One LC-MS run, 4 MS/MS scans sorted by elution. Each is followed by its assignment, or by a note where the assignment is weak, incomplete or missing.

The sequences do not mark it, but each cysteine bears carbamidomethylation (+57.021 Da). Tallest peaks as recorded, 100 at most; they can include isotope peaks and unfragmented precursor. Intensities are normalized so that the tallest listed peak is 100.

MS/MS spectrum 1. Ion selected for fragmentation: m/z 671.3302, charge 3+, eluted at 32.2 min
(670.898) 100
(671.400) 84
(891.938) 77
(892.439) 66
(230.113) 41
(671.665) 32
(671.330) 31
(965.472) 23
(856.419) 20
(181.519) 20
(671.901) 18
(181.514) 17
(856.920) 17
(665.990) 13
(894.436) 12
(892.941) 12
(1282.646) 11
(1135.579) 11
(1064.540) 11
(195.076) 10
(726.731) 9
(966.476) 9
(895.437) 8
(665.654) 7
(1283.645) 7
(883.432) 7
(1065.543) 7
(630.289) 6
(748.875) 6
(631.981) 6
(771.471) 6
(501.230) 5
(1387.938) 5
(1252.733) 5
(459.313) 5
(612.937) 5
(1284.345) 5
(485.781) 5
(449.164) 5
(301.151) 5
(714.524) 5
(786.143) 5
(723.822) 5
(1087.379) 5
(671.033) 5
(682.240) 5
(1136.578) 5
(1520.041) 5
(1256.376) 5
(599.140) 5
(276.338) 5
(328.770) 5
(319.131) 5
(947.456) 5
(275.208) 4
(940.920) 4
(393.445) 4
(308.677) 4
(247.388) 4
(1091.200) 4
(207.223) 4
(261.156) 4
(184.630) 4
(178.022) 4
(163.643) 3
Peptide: unknown

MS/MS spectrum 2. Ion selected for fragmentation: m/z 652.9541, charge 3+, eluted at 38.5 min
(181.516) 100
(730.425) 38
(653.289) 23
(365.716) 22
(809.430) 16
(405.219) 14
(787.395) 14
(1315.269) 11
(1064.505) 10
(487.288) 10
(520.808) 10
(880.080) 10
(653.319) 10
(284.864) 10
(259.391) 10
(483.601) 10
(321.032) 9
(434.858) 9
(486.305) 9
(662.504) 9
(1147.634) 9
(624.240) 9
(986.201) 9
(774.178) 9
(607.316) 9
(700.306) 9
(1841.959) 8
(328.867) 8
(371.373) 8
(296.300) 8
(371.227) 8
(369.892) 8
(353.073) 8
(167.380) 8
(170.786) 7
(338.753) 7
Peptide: VCETGMDEPEPEIHWK - about even
Annotated peaks:
y6	809.43
y6²⁺	405.22

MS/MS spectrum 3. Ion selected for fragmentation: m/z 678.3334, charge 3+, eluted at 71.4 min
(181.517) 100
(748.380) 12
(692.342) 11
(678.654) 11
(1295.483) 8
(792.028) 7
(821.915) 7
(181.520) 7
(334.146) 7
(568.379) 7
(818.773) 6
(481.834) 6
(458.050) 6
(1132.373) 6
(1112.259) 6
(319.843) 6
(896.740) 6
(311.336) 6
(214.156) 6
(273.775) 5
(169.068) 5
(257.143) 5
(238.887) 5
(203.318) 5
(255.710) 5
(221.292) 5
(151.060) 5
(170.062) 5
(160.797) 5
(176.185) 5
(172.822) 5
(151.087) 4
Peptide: QDFFNTKSKYYLDHAR - about even
Annotated peaks:
y12²⁺	748.38
y13²⁺	821.92

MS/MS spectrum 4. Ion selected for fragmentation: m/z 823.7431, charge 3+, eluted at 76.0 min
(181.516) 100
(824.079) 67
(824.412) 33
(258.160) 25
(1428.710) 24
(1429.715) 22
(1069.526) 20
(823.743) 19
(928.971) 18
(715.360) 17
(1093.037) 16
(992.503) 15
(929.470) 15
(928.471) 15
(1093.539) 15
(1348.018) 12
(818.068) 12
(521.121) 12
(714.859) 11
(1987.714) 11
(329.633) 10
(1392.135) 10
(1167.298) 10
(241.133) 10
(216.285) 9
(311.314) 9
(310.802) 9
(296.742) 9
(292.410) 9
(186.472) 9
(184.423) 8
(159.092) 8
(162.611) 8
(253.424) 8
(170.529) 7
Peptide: WVEAQGWALPYVHEMVMPAVR - about even
Annotated peaks:
y9	1069.53
y12	1428.71
y12²⁺	714.86
y16²⁺	928.47
y17²⁺	992.50
a2	258.16
precursor-NH3³⁺	818.07
precursor³⁺	823.74
imm. W	159.09
y12²⁺+i	715.36
y16²⁺+i	928.97
y16²⁺+2i	929.47
y12+i	1429.72

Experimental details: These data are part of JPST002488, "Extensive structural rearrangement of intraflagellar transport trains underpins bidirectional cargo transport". Organism(s): Chlamydomonas reinhardtii. Experimental condition: strain: CC-4422 (dhc1b-3, mt+); genotype: dhc1b-3 temperature-sensitive dynein-2 heavy chain mutant; material: cilia; treatment: 34 °C for 10 hours, in situ DSSO cross-linking; medium: Tris-acetate-phosphate (TAP); extract: DSSO cross-linked peptides, size exclusion chromatography fraction; fraction: SEC C4. Digestion protease: trypsin. The instrument was Orbitrap Eclipse.